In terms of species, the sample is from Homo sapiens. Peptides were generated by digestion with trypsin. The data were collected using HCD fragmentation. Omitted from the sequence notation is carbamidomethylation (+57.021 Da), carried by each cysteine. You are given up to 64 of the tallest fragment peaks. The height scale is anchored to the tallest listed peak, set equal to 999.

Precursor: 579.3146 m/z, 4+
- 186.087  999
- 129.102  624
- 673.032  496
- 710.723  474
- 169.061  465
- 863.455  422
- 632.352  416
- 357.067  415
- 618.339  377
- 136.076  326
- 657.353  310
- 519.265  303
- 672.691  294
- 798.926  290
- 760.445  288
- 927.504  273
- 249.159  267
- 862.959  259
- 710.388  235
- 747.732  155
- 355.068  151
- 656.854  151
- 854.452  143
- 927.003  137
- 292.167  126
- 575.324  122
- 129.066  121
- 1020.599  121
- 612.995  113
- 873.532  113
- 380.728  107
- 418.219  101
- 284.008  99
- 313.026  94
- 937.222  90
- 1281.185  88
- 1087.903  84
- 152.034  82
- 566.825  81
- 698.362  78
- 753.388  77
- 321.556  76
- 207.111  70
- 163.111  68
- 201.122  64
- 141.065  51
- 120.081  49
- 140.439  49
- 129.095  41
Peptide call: GQIYKQGNLYEFLKLTGWR
Reliability: 0.99
Competing matches: n/a
Bond coverage: 13 of 18
Source protein: 5'-nucleotidase domain-containing protein 3 (NT5DC3, Q86UY8)
Species: Homo sapiens
Observed mass: 2313.229 Da
Ions assigned: imm F at 120.081, imm Y at 136.076, b2-NH3 at 169.061, b2 at 186.087, YK internal at 292.167, y6^2 at 380.728, y3 at 418.219, y4 at 519.265, y9^2 at 575.324, y15^3 at 618.339, y5 at 632.352, y10^2 at 656.854, y16^3 at 672.691, y16^3 M+1 at 673.032, y17^3 at 710.388, y17^3 M+1 at 710.723, y6 at 760.445, y13^2 at 798.926, y14-NH3^2 at 854.452, y14^2 at 862.959, y14^2 M+1 at 863.455, y7 at 873.532, y15^2 at 927.003, y15^2 M+1 at 927.504, y8 at 1020.599